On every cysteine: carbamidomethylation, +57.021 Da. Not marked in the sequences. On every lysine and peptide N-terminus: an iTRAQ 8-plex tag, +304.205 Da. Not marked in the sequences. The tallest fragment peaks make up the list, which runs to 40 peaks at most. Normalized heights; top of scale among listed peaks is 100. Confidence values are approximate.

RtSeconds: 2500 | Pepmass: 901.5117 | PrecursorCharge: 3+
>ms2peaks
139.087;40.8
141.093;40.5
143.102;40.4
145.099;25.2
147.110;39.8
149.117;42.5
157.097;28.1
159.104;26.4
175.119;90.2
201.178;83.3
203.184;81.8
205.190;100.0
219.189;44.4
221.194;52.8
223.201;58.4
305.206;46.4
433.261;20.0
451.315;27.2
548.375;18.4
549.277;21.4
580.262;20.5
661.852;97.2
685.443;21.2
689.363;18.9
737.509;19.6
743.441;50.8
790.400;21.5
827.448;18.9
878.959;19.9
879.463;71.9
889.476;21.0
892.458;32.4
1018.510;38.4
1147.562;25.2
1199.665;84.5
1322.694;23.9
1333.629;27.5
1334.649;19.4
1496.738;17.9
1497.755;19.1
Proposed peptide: KKAEWEEVTNTAVER
Confidence: confident, 99%
Molecular formula: C98[13C]21H196N31[15N]3O36
Share of listed intensity explained: 18%
Bonds covered: 8 of 14
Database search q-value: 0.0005
Order not fixed by the main ion series: K2-E4, N10-E14
Labelled peaks:
175.119,y1
685.443,b4^2+
689.363,y6
737.509,b1
790.400,y7
889.476,y8
1018.510,y9
1147.562,y10
1333.629,y11

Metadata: Sample organism: Sus scrofa domesticus. Sample details: run type: fraction series; strain: Duroc x Landrace x Large White crossbred; material: longissimus dorsi skeletal muscle; multiplexed diets: control (1.31% lysine), lysine deficiency (0.83% lysine), lysine rescue, pooled reference; fraction: 10. The sample was digested using trypsin. Instrument: Orbitrap Fusion (fragmentation by HCD).